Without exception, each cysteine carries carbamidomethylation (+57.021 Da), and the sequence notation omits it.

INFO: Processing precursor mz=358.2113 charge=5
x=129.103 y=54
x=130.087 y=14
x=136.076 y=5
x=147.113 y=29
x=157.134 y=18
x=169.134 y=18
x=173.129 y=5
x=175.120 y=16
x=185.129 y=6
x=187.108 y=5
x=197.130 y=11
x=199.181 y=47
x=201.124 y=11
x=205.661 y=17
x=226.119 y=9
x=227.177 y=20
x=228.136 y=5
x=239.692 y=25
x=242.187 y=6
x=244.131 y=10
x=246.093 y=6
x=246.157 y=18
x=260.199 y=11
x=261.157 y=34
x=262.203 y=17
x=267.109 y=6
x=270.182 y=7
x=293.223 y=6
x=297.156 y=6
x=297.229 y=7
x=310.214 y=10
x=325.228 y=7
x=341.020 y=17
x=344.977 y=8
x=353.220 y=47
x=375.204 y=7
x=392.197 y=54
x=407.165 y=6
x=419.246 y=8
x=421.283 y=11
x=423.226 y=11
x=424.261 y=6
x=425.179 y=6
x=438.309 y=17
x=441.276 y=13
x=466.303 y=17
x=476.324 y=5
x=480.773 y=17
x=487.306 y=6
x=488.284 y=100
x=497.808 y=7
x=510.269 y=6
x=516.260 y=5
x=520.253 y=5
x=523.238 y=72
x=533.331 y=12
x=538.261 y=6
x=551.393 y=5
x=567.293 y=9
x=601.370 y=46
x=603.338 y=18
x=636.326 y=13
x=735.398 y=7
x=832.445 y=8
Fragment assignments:
147.11  y1 +K
260.20  y2 +I
497.81  y8++
533.33  y9++ +A
185.13  b2 +AL
226.12  b4++ +EH
538.26  b5 +S
129.10  y1-H2O
130.09  y1-NH3
520.25  b5-H2O
157.13  a2
510.27  a5
Possible identities:
1) ALEHSALAINHKLEIK | 90%
PTMs: none | Monoisotopic mass: 1786.0101 Da | Error: +5.6 ppm | Matched intensity: 17% | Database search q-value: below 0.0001 | Order not fixed by the main ion series: A1-L2, E3-H4, A6-L7, I9-E14
Likely interfering peptide: IKPVLMMNK (3+), giving b2 242.19, y2 261.16, y3 392.20, b4 438.31, y4 523.24, b5 551.39, y5 636.33, y7 832.45

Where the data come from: The sample comes from Homo sapiens. Enzymatic digestion was performed using trypsin. Which instrument and fragmentation? Orbitrap Fusion and HCD.